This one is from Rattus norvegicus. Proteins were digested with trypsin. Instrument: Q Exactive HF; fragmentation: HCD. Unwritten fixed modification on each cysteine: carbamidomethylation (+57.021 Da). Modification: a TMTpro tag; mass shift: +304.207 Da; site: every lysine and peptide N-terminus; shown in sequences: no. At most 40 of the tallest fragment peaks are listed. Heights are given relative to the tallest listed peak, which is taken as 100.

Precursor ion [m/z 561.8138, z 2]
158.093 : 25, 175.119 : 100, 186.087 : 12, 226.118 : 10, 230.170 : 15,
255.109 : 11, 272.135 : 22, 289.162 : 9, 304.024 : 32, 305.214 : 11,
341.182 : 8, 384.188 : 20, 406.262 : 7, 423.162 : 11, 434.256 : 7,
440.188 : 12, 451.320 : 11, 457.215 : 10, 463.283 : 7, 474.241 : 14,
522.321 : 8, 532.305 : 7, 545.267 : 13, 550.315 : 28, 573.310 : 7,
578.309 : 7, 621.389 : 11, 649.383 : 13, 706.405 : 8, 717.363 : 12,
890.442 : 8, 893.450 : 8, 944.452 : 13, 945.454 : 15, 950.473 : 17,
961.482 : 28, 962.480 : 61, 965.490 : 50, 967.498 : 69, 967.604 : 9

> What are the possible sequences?
TGSVGQNR 99%

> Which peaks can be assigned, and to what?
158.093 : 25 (y1-NH3+), 175.119 : 100 (y1+), 186.087 : 12 (?), 226.118 : 10 (?), 230.170 : 15 (?),
255.109 : 11 (?), 272.135 : 22 (y2-NH3+), 289.162 : 9 (y2+), 304.024 : 32 (?), 305.214 : 11 (tag ion),
341.182 : 8 (?), 384.188 : 20 (?), 406.262 : 7 (b1+), 423.162 : 11 (?), 434.256 : 7 (?),
440.188 : 12 (?), 451.320 : 11 (?), 457.215 : 10 (y4-NH3+), 463.283 : 7 (b2+), 474.241 : 14 (y4+),
522.321 : 8 (a3+), 532.305 : 7 (b3-H2O+), 545.267 : 13 (?), 550.315 : 28 (b3+), 573.310 : 7 (y5+),
578.309 : 7 (?), 621.389 : 11 (a4+), 649.383 : 13 (b4+), 706.405 : 8 (b5+), 717.363 : 12 (y7+),
890.442 : 8 (?), 893.450 : 8 (?), 944.452 : 13 (?), 945.454 : 15 (?), 950.473 : 17 (?),
961.482 : 28 (?), 962.480 : 61 (?), 965.490 : 50 (?), 967.498 : 69 (?), 967.604 : 9 (?)